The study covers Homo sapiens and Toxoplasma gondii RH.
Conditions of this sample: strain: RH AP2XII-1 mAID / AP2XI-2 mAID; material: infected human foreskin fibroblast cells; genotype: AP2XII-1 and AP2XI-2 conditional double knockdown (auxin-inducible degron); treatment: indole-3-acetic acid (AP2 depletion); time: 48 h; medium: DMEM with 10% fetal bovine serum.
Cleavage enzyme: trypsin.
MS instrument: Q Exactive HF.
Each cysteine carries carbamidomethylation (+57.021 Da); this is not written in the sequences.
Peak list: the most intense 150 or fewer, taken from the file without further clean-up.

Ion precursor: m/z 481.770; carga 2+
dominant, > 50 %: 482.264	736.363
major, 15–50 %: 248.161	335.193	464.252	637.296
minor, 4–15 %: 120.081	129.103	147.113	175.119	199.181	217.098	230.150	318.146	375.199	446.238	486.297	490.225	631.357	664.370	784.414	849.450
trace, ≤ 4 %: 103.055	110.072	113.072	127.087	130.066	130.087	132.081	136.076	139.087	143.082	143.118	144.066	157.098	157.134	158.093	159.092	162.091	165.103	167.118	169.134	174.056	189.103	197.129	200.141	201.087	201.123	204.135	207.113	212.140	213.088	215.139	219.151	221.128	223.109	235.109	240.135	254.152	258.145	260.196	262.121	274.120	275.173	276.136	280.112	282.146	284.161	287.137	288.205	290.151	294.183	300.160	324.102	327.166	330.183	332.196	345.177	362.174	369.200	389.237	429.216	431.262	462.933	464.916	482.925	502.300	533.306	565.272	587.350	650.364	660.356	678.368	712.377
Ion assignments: 120.08 imm F, 158.09 y1-NH3, 175.12 y1, 199.18 a2, 287.14 y2-NH3, 362.17 internal VFD, 375.20 y3, 490.23 y4, 637.30 y5, 736.36 y6, 849.45 y7
Shortlist:
1. LIVFDAER (secure, 99%)
Mods: none
Theoretical neutral mass: 961.5233 Da
Intensity explained: 28%
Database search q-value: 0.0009
Protein: Putative transmembrane protein (BN1205_091980, B6KF69)
Protein positions: 565-572
Species: Toxoplasma gondii
Residues whose order the peaks leave open: A6-E7